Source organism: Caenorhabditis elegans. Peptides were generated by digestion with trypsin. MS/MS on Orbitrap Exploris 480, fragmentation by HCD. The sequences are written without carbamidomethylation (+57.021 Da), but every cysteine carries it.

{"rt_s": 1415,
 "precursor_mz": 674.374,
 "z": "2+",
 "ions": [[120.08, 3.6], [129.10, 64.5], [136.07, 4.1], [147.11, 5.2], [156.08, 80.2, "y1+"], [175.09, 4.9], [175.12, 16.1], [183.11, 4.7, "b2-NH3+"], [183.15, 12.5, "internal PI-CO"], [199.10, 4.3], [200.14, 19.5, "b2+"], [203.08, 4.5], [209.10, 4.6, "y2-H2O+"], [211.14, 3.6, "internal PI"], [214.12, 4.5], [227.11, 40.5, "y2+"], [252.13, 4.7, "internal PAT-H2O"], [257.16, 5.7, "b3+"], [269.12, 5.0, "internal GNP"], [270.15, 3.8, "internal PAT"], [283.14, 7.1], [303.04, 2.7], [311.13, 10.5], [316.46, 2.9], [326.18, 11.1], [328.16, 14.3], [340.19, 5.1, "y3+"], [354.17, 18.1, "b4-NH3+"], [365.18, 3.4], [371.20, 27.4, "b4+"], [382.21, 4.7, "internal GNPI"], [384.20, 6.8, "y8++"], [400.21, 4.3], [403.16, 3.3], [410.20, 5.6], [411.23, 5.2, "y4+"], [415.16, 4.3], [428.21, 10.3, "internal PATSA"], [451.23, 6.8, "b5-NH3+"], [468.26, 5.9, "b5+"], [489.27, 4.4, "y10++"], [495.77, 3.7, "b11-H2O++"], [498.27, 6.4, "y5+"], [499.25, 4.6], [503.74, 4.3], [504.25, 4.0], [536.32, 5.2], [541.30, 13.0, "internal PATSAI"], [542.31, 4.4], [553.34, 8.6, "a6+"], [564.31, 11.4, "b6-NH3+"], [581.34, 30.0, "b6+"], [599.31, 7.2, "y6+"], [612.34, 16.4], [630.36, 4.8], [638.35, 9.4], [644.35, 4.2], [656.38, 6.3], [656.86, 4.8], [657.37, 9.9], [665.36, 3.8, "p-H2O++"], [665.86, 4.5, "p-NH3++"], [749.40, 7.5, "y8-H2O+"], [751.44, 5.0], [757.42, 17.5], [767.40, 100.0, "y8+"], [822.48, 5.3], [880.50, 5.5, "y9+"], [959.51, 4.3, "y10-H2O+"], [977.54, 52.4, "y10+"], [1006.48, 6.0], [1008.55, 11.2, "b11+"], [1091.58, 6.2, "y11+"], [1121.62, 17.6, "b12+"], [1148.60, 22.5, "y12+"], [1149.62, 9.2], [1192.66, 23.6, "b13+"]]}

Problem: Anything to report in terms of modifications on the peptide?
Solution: None.

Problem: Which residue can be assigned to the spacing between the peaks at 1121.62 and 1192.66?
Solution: The gap amounts to 71.04; the matching residue is alanine (A) at residue mass 71.04.

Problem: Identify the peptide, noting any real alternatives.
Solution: AKGNPIPATSAIAH
Chance of being right: 0.99
Other possibilities: nothing close

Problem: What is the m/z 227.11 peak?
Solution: The peak at m/z 227.11 is assigned to y2+, which represents the last 2 residues (AH), charge 1+.

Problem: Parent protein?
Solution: Probable S-adenosylmethionine synthase 1 (sams-1, O17680), residues 390 to 403.